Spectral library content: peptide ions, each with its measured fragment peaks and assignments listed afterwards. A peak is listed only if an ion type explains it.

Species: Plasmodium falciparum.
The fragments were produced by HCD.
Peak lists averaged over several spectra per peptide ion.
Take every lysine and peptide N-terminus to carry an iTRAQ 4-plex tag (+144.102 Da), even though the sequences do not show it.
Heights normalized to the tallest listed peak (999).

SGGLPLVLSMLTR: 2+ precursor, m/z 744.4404
- 431.27 ... 999 (a(4))
- 459.27 ... 902 (b(4))
- 1029.61 ... 789 (y(9))
- 346.18 ... 678 (b(3))
- 720.41 ... 233 (y(6))
- 669.40 ... 174 (b(6))
- 819.48 ... 158 (y(7))
- 607.32 ... 157 (y(5))
- 768.47 ... 114 (b(7))
- 145.11 ... 106 (cleaved tag)
- 318.19 ... 90 (a(3))
- 932.56 ... 71 (y(8))
- 183.15 ... 69 (int LP-CO)
- 211.14 ... 69 (int LP)
- 556.32 ... 60 (b(5))
- 520.30 ... 53 (y(4))
- 641.41 ... 48 (a(6))
- 232.14 ... 41 (b(1))
- 289.16 ... 40 (b(2))
- 158.09 ... 37 (y(1)-NH3)
Assignment confidence: almost certain, 99%